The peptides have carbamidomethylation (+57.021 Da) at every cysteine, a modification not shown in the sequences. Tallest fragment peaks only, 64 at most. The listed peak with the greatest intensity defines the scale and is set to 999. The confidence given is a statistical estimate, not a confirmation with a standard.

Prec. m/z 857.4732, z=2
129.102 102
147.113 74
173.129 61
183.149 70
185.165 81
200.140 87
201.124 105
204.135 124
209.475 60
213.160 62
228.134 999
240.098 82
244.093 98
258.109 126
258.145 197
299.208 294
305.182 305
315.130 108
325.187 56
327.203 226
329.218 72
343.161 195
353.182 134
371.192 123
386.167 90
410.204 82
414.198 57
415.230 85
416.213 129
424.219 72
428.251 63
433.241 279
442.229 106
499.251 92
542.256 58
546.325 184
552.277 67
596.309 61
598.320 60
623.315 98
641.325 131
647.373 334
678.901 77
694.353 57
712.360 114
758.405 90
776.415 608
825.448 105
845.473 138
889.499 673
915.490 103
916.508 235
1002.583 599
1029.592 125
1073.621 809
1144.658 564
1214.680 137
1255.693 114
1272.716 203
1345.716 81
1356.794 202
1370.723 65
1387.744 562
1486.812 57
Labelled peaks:
147.113 y1 +K
204.135 y2 +G
305.182 y3 +T
433.241 y4 +Q
546.325 y5 +L
647.373 y6 +T
776.415 y7 +E
889.499 y8 +I
1002.583 y9 +L
1073.621 y10 +A
1144.658 y11 +A
1272.716 y12 +Q
1387.744 y13 +D
1486.812 y14 +V
228.134 b3 +GGL
327.203 b4 +V
442.229 b5 +D
641.325 b7 +QA
712.360 b8 +A
825.448 b9 +L
129.102 y1-H2O
415.230 y4-H2O
416.213 y4-NH3
758.405 y7-H2O
1255.693 y12-NH3
1370.723 y13-NH3
424.219 b5-H2O
552.277 b6-H2O
623.315 b7-H2O
694.353 b8-H2O
200.140 a3
299.208 a4
185.165 internal LV-CO
213.160 internal LV
244.093 internal DQ
315.130 internal DQA
343.161 internal VDQ
386.167 internal DQAA
414.198 internal VDQA
Putative peptide: GGLVDQAALIETLQTGK 99%
PTMs: none
Molecular formula: C74H128N20O26
Matched intensity: 78%
Cleavages seen: 14 of 16
Protein match: D-isomer specific 2-hydroxyacid dehydrogenase family (slr2123, P73990)
Position in protein: 240-256
Species: Synechocystis sp.
Neutral mass: 1712.932 Da
Order not shown by the fragments: G1-L3

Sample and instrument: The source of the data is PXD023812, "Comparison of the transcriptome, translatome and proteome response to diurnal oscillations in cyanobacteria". Species of origin: Synechocystis sp. PCC 6803 substr. GT-I. Sample details: strain: PCC 6803 substrain GT-I; material: cells; medium: BG-11; setting: turbidostat photobioreactor, artificial day-night light regime, 7% CO2. The proteins underwent trypsin digestion. Fragmentation was carried out by HCD, with Q Exactive HF as the instrument.